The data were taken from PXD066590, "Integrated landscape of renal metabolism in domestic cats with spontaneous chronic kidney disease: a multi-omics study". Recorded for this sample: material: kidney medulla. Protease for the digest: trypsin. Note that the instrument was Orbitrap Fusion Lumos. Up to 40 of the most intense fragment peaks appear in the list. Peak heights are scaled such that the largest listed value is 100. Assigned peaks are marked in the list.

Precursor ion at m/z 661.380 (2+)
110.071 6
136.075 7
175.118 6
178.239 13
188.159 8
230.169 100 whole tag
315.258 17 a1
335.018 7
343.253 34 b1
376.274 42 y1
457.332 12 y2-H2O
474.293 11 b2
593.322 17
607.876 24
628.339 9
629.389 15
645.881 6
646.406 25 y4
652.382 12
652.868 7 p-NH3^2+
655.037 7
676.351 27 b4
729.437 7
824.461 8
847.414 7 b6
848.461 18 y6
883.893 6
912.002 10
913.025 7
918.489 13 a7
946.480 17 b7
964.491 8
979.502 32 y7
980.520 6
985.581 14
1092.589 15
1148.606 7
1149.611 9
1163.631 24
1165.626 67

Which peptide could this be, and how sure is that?
- (+229.16)-LMSDNGVK(+229.16) - 98%

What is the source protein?
Succinate--CoA ligase [ADP-forming] subunit beta, mitochondrial (SUCLG2, A0ABI7W6B3), residues 48 to 55.

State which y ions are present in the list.
y1, y4, y6 and y7.